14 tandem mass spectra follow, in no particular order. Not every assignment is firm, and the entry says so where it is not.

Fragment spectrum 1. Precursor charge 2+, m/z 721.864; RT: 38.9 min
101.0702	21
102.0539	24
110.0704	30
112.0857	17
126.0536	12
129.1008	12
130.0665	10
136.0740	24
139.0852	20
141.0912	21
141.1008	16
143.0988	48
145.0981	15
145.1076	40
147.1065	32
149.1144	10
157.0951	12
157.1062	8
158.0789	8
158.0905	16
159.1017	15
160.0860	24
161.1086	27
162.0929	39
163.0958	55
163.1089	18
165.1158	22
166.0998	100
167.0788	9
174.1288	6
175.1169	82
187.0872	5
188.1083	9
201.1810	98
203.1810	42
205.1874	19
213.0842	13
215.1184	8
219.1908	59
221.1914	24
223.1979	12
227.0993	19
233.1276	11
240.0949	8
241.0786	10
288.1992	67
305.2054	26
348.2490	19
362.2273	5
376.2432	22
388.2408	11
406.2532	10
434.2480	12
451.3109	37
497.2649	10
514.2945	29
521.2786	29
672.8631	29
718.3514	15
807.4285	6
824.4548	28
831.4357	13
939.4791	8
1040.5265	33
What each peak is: 175.1169 is y1 +R, 288.1992 is y2 +L, 514.2945 is y4 +PE, 406.2532 is b1 +[iTRAQ8plex]-T, 521.2786 is b2 +D, 157.1062 is y1-18, 158.0905 is y1-17, 497.2649 is y4-17, 824.4548 is y7-98, 939.4791 is y8-98, 718.3514 is b4-98, 831.4357 is b5-98, 672.8631 is precursor-98^2, 101.0702 is Imm-Q, 102.0539 is Imm-E, 112.0857 is Imm-R-17
Peptide: [iTRAQ8plex]-TDQS[Phospho]LPELR
Probability correct: 0.80

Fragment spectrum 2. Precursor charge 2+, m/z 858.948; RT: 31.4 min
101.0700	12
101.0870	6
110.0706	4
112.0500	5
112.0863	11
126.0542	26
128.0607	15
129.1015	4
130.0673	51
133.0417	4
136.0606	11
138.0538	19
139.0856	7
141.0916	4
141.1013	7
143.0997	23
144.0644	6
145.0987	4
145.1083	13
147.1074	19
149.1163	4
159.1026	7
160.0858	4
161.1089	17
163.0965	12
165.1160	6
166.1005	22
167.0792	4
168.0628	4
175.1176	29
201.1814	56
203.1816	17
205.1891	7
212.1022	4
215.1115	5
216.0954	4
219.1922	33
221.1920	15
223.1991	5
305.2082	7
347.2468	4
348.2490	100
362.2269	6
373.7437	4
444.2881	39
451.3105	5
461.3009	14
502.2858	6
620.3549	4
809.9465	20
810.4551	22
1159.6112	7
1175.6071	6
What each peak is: no ion series assigned
Peptide: no reliable match

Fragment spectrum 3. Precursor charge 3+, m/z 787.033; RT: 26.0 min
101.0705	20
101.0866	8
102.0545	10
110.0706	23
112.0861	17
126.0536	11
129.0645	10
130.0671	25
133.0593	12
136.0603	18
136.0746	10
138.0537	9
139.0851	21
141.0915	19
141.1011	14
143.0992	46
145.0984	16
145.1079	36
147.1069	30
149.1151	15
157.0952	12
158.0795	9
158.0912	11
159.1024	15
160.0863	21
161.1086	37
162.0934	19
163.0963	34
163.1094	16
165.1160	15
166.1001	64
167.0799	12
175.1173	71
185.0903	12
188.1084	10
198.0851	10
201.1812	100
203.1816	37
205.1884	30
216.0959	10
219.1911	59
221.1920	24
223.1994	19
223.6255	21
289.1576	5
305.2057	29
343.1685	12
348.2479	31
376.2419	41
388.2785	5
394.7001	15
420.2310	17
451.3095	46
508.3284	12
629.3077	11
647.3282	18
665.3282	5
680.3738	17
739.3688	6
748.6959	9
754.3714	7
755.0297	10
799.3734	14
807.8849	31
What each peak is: 175.1173 is y1 +R, 223.6255 is y3^2 +RD, 394.7001 is y6^2 +NLD, 807.8849 is y14^2, 158.0912 is y1-17, 799.3734 is y14-17^2, 647.3282 is b4-98, 348.2479 is a1, 754.3714 is precursor-98^3, 101.0705 is Imm-Q, 112.0861 is Imm-R-17
Peptide: [iTRAQ8plex]-ASS[Phospho]DPSIATNQDNLDRDR
Probability correct: 0.30
Other contenders: [iTRAQ8plex]-AS[Phospho]SDPSIATNQDNLDRDR - 0.10
Too few site-determining ions to place the modification firmly.

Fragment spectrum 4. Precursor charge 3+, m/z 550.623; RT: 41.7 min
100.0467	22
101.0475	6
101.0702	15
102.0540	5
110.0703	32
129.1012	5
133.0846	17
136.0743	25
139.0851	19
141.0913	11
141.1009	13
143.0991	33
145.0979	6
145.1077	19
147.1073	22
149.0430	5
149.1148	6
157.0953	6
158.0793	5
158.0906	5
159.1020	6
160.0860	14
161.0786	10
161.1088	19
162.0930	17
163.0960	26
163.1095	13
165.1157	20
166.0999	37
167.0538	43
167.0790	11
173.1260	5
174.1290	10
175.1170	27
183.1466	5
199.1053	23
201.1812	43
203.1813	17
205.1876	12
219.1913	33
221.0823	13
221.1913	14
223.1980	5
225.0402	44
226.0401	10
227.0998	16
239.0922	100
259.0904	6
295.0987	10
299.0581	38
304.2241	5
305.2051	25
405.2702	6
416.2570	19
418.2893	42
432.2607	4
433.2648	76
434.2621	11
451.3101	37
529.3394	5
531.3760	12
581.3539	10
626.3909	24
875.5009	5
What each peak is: 175.1170 is y1 +R, 416.2570 is y4 +GAL, 529.3394 is y5 +L, 626.3909 is y6 +P, 433.2648 is b1 +[iTRAQ8plex]-Q, 158.0906 is y1-17, 405.2702 is a1, 101.0702 is Imm-Q, 102.0540 is Imm-E
Peptide: [iTRAQ8plex]-QPEPST[Phospho]PLGALR
Probability correct: 0.60
Other contenders: [iTRAQ8plex]-QPEPS[Phospho]TPLGALR - 0.10
Too few site-determining ions to place the modification firmly.

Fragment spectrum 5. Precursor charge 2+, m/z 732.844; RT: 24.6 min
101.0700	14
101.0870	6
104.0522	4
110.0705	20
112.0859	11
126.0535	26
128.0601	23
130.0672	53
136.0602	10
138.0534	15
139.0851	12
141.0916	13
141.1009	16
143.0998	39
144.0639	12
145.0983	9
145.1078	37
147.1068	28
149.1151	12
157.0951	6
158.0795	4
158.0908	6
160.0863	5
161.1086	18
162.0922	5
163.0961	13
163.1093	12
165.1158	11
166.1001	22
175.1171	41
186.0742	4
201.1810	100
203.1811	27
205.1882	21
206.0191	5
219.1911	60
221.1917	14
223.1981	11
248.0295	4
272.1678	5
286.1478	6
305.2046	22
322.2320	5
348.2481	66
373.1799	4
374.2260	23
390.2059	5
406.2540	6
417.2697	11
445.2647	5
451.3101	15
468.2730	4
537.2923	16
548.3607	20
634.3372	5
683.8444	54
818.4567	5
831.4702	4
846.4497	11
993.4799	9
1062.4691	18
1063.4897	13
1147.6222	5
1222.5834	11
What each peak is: 175.1171 is y1 +R, 390.2059 is y3 +SQ, 634.3372 is y5 +IM, 993.4799 is y9, 158.0908 is y1-17, 286.1478 is y2-17, 373.1799 is y3-17, 445.2647 is b2-98, 846.4497 is b6-98, 683.8444 is precursor-98^2, 101.0700 is Imm-Q, 104.0522 is Imm-M, 112.0859 is Imm-R-17
Peptide: [iTRAQ8plex]-S[Phospho]ASSNIMSQR
Probability correct: 0.85
Formula: C48[13C]7H98N18[15N]O23PS
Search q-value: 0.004

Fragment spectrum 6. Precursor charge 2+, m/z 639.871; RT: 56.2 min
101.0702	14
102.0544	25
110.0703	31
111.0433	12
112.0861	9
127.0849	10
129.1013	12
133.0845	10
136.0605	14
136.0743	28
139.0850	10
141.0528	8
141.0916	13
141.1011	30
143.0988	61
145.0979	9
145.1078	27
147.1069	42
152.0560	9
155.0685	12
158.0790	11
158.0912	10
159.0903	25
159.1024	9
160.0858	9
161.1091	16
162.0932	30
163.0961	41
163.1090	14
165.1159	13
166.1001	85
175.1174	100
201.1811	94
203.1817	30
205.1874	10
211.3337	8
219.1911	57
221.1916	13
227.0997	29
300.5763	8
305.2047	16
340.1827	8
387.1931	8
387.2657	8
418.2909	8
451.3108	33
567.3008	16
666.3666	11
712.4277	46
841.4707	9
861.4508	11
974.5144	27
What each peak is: 175.1174 is y1 +R, 387.2657 is y3 +LV, 712.4277 is y6 +VPE, 567.3008 is b2 +[iTRAQ8plex]-FD, 666.3666 is b3 +V, 158.0912 is y1-17, 102.0544 is Imm-E, 112.0861 is Imm-R-17
Peptide: [iTRAQ8plex]-FDVPELVR
Probability correct: 0.30

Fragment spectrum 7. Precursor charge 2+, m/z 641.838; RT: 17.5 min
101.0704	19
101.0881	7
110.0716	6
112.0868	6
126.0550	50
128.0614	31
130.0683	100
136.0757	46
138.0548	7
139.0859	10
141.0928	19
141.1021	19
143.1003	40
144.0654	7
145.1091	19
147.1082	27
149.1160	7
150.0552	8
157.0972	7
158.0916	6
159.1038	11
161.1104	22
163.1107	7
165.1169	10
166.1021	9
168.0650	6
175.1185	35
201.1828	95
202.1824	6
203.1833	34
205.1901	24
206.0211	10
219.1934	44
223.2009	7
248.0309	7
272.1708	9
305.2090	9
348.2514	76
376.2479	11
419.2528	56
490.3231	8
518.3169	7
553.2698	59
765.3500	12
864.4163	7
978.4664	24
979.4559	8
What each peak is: 175.1185 is y1 +R, 553.2698 is y5, 765.3500 is y7 +PD, 864.4163 is y8 +V, 419.2528 is b1 +[iTRAQ8plex]-N, 518.3169 is b2 +V, 158.0916 is y1-17, 490.3231 is a2, 112.0868 is Imm-R-17, 136.0757 is Imm-Y, 305.2090 is tag ion
Peptide: [iTRAQ8plex]-NVPDYGASR
Probability correct: 0.60

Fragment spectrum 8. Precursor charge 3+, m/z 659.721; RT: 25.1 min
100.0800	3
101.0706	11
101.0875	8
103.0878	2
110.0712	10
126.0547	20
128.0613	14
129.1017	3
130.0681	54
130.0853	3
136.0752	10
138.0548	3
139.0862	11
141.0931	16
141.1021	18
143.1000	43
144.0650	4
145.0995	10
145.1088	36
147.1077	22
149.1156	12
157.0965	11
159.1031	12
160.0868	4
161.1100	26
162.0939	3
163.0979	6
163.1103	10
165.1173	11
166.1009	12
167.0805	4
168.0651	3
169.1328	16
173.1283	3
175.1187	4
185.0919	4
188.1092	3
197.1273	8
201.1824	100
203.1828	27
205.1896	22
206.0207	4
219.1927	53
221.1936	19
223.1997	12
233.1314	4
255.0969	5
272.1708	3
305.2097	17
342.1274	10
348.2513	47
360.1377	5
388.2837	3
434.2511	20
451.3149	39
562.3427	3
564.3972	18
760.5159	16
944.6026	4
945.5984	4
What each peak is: 451.3149 is y1 +K[iTRAQ8plex], 564.3972 is y2 +I, 760.5159 is y4 +PV, 944.6026 is y6 +PS, 434.2511 is b1 +[iTRAQ8plex]-E, 305.2097 is tag ion, 945.5984 is y6 M+1
Peptide: [iTRAQ8plex]-EK[iTRAQ8plex]S[Phospho]PSPVIK[iTRAQ8plex]
Probability correct: 0.60
Other contenders: [iTRAQ8plex]-EK[iTRAQ8plex]SPS[Phospho]PVIK[iTRAQ8plex] - 0.10
Too few site-determining ions to place the modification firmly.

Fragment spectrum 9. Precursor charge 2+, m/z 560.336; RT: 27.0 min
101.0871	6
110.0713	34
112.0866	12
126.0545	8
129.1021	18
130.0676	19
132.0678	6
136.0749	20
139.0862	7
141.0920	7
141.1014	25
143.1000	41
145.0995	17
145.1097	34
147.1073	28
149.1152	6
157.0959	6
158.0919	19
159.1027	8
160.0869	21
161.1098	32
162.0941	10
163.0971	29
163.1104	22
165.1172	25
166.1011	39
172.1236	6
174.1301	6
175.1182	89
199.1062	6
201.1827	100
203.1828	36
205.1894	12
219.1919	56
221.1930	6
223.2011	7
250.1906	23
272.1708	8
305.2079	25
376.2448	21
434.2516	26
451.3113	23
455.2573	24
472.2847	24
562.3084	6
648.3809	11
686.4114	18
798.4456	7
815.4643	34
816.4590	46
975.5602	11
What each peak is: no ion series assigned
Peptide: none found

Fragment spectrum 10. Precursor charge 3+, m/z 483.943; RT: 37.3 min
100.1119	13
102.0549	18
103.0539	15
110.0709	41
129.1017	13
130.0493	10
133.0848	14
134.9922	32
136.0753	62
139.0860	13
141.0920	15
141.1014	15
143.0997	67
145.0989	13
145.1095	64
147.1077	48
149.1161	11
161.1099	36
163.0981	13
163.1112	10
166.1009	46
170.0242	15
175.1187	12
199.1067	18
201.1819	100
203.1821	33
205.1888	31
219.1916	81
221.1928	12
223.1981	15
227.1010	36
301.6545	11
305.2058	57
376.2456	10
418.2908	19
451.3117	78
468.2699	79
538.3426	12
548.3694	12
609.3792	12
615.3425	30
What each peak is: 451.3117 is y1 +K[iTRAQ8plex], 538.3426 is y2 +S, 609.3792 is y3 +A, 468.2699 is b1 +[iTRAQ8plex]-Y, 615.3425 is b2 +F, 102.0549 is Imm-E, 136.0753 is Imm-Y, 305.2058 is tag ion
Peptide: [iTRAQ8plex]-YFPEASK[iTRAQ8plex]
Probability correct: 0.75

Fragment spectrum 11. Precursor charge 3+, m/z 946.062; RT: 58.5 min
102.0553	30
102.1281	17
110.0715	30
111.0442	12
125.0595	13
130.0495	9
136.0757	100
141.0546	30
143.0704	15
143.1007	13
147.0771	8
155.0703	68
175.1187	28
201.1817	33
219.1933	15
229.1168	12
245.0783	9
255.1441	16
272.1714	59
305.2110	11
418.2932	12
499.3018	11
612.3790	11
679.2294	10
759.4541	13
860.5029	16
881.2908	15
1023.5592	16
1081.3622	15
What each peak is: 175.1187 is y1 +R, 272.1714 is y2 +P, 499.3018 is y4 +NL, 612.3790 is y5 +L, 759.4541 is y6 +F, 860.5029 is y7 +T, 1023.5592 is y8 +Y, 255.1441 is y2-17, 679.2294 is b6-98, 881.2908 is b8-98, 1081.3622 is b10-98, 229.1168 is int(LD), 245.0783 is int(DE), 102.0553 is Imm-E, 110.0715 is Imm-H, 136.0757 is Imm-Y
Peptide: [Acetyl]-AS[Phospho]DHDESDAELDENYYTFLNLPR
Probability correct: 0.60
Other contenders: [Acetyl]-ASDHDES[Phospho]DAELDENYYTFLNLPR - 0.25
Too few site-determining ions to place the modification firmly.

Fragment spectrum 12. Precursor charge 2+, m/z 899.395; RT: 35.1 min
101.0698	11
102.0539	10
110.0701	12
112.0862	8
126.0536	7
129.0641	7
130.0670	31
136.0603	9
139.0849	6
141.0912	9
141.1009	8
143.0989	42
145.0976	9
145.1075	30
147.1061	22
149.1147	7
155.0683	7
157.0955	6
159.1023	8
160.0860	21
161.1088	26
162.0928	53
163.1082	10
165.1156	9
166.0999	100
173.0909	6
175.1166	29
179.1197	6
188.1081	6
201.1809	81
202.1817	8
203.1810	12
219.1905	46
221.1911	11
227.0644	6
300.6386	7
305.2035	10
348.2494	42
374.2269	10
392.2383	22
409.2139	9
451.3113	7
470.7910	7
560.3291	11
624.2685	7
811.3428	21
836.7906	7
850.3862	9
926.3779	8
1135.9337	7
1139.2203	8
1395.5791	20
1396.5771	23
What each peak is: 175.1166 is y1 +R, 409.2139 is y3 +FS, 811.3428 is y7, 926.3779 is y8 +D, 392.2383 is b1 +[iTRAQ8plex]-S, 560.3291 is b3-98, 850.3862 is precursor-98^2, 102.0539 is Imm-E, 112.0862 is Imm-R-17
Peptide: [iTRAQ8plex]-SVS[Phospho]VDDSGEEFSR
Probability correct: 0.85
Formula: C64[13C]7H113N19[15N]O32P
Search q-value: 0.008

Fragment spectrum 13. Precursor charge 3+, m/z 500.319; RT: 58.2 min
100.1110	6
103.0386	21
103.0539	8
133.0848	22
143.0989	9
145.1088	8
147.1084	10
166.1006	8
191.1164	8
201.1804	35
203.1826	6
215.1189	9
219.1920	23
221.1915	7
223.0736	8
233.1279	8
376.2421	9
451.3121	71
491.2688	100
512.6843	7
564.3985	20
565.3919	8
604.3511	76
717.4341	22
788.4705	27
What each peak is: 451.3121 is y1 +K[iTRAQ8plex], 564.3985 is y2 +L, 376.2421 is b1 +[iTRAQ8plex]-A, 491.2688 is b2 +D, 604.3511 is b3 +L, 717.4341 is b4 +I, 788.4705 is b5 +A
Peptide: [iTRAQ8plex]-ADLIAFLK[iTRAQ8plex]
Probability correct: 0.95
Formula: C57[13C]14H119N15[15N]2O17
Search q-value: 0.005

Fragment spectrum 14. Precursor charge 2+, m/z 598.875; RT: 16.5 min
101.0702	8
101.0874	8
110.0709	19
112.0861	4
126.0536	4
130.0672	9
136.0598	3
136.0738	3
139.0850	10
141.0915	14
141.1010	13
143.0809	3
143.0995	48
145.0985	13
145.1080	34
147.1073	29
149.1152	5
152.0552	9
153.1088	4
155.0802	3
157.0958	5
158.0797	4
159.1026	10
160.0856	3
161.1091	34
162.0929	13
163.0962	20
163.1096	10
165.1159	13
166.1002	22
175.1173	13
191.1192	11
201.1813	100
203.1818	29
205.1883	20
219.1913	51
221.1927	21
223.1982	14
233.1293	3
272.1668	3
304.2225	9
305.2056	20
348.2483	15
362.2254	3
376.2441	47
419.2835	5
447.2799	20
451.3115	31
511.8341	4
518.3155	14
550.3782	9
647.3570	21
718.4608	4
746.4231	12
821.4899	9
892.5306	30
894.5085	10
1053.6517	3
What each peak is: no ion series assigned
Peptide: no confident match

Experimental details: organism=Drosophila melanogaster. Male reproductive systems (testis, accessory gland, ejaculatory duct and bulb) dissected; proteins extracted, digested, iTRAQ-labelled, phosphopeptides enriched with TiO2; LC-MS/MS on Q Exactive HF. Conditions of this sample: material: male reproductive system (testis, accessory gland, ejaculatory duct, ejaculatory bulb); extract: TiO2 phosphopeptide enrichment; mixed conditions: Wolbachia wMel-infected and uninfected males, 3 replicates each. The protein sample was treated with trypsin for digestion. Fragmentation was carried out by HCD, with Q Exactive HF as the instrument.